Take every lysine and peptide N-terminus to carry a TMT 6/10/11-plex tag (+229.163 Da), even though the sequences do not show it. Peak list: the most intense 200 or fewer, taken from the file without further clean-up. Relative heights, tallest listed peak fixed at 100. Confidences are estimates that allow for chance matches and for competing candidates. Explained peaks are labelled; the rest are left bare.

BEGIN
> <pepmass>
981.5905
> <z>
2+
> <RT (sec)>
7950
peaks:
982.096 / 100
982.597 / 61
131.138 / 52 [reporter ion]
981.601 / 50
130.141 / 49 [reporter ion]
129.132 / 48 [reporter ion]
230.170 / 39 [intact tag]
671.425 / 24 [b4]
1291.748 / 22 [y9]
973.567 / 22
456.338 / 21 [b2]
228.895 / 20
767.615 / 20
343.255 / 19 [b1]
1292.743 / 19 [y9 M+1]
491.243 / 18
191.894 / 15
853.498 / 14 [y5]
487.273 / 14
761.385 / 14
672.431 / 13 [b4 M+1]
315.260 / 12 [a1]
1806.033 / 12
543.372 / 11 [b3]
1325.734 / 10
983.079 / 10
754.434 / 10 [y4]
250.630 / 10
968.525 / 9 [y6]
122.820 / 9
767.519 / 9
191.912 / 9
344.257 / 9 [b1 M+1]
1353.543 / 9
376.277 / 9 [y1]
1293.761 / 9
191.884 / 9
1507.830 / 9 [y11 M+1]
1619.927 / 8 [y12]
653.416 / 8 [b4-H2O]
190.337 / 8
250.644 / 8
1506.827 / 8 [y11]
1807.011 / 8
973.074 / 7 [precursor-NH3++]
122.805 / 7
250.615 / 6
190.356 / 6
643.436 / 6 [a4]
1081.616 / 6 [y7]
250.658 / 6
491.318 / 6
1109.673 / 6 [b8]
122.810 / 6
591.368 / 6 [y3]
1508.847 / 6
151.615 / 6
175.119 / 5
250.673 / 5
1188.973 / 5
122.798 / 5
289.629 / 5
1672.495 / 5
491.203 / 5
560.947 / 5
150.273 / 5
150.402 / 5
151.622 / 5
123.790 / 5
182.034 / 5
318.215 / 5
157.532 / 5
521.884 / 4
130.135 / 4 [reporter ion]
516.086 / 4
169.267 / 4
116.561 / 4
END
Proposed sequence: IISQPIIDVYQSK [confident, 99%]
Mods: only the fixed ones; Chemical formula: C85[13C]8H154N18[15N]2O25; Theoretical neutral mass: 1961.1603 Da; Intensity explained: 43%; Backbone bonds with an ion: 10 of 12; Measured neutral mass: 1961.166 Da

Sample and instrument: Material from Lacticaseibacillus rhamnosus was analysed. Experimental condition: strain: BS-Pro-8 (KCTC 15876BP); material: bacterial vesicles (extracellular vesicles and cell-derived vesicles, pooled); method: TMT 6-plex, nano-LC C18, Orbitrap Exploris 480; tmt channels: extracellular vesicles and cell-derived vesicles. The proteins were cleaved with trypsin. Acquired with HCD fragmentation.